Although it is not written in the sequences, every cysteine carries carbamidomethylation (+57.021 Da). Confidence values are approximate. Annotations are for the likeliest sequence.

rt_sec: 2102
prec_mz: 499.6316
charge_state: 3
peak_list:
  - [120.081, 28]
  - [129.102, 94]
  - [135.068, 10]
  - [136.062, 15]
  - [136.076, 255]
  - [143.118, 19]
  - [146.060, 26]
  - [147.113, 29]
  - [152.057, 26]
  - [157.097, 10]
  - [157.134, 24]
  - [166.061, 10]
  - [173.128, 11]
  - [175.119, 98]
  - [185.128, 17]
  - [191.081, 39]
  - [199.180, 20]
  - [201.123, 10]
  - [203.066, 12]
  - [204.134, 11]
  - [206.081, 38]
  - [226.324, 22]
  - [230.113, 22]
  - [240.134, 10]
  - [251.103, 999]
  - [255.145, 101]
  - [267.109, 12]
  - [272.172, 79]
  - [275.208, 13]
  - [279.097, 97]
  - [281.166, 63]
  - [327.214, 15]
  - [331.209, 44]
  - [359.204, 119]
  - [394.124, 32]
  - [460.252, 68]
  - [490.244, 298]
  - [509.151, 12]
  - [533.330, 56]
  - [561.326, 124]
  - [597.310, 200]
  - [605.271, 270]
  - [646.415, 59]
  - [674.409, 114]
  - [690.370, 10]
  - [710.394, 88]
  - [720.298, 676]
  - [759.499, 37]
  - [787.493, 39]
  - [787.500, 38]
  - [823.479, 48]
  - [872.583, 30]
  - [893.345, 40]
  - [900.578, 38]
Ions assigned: y1 +R (175.119), y3 +GV (331.209), y4 +E (460.252), y5 +H (597.310), y6 +I (710.394), y7 +L (823.479), b3 +GLR (327.214), b5 +PH (561.326), b5(2+) (281.166), b6 +L (674.409), b7 +L (787.493), b8 +I (900.578), a2 (143.118), a5 (533.330), a6 (646.415), a7 (759.499), a8 (872.583)
Match: GLRPHLLIHEGVR
Reliability: almost certain
Elemental formula: C67H113N23O16
Calculated mass: 1495.8736 Da
Mass error: -0.4 ppm
Intensity explained: 24%
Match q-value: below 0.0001
Observed mass: 1495.873 Da
Order taken from the database: G1-R3, P4-H5, G11-V12
Probable second peptide in the scan: DYDDMSPR (2+), giving y2 (272.172), b2 (279.097), y3 (359.204), b3 (394.124), y4 (490.244), b4 (509.151), y5 (605.271), y6 (720.298)

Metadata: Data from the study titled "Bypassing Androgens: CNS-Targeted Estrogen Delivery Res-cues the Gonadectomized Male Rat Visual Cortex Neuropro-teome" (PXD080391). Taxonomy: Rattus norvegicus. Sample conditions: strain: Brown Norway; material: visual cortex; treatment: orchiectomy. Proteins were subjected to digestion with trypsin. Instrument = Orbitrap Exploris 480.